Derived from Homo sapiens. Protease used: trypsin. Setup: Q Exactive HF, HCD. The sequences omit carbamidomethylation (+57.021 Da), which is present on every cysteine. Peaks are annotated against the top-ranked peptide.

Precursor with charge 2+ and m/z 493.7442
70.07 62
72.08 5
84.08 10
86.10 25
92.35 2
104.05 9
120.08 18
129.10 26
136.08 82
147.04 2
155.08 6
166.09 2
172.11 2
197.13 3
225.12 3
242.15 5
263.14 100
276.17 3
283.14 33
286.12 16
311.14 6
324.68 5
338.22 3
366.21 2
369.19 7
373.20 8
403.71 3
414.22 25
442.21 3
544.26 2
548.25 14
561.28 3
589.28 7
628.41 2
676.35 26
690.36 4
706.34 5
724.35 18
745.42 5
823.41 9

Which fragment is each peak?
166.09 = y1; 263.14 = y2; 548.25 = y5; 676.35 = y6; 823.41 = y7; 311.14 = b2; 724.35 = b6; 706.34 = b6-H2O; 283.14 = a2; 155.08 = internal PG; 276.17 = internal FK; 286.12 = internal PGM; 414.22 = internal KPGM; 70.07 = imm(P); 84.08 = imm(K-NH3); 104.05 = imm(M); 120.08 = imm(F); 136.08 = imm(Y)

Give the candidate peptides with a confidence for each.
{"YFKPGMPF": "confident, 99%"}